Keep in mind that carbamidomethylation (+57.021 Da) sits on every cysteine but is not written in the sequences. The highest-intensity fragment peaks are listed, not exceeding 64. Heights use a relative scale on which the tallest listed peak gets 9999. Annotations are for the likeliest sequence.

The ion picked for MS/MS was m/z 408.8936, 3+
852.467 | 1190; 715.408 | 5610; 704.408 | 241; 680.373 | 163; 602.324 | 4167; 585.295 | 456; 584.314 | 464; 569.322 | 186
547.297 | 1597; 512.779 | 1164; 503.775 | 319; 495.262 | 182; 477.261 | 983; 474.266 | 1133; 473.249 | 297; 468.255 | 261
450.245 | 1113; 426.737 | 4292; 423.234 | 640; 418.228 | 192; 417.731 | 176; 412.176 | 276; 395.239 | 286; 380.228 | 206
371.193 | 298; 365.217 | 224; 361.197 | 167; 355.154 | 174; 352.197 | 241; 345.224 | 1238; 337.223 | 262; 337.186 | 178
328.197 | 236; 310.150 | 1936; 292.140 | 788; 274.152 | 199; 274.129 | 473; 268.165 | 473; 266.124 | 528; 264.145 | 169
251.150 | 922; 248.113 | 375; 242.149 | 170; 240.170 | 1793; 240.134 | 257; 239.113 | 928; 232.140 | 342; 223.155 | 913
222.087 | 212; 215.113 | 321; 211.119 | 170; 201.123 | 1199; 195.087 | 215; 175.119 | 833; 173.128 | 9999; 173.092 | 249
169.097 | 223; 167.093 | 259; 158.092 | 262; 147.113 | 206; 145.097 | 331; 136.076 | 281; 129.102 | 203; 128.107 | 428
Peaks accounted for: 175.119 is y1 +R; 232.140 is y2 +G; 345.224 is y3 +L; 474.266 is y4 +E; 602.324 is y5 +Q; 715.408 is y6 +L; 852.467 is y7 +H; 426.737 is y7 2+; 477.261 is y8 2+ +T; 512.779 is y9 2+ +A; 569.322 is y10 2+ +L; 201.123 is b2 +SL; 158.092 is y1-NH3; 215.113 is y2-NH3; 328.197 is y3-NH3; 584.314 is y5-H2O; 585.295 is y5-NH3; 417.731 is y7-H2O 2+; 418.228 is y7-NH3 2+; 468.255 is y8-H2O 2+; 503.775 is y9-H2O 2+; 173.128 is a2; 145.097 is int(AT-CO); 173.092 is int(AT); 211.119 is int(TH-CO); 223.155 is int(HL-CO); 239.113 is int(TH); 242.149 is int(LQ); 251.150 is int(HL); 292.140 is int(ATH-H2O); 310.150 is int(ATH); 352.197 is int(THL); 371.193 is int(LQE); 423.234 is int(LATH)
First choice: SLATHLQELGR (99%)
Mods: none
Monoisotopic mass: 1223.6622 Da
Precursor mass error: -2.7 ppm
Intensity explained: 79%
Cleavages seen: 10 of 10
Neutral mass: 1223.659 Da
Order not shown by the fragments: none

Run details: The sample originates from Homo sapiens. The sample: clinical group: histologically normal; time: adult; material: monocytes; extract: basic reversed-phase peptide fractionation; method: basic reversed-phase fractionation, LTQ Orbitrap Elite; fraction: 13. Fragmentation mode: HCD.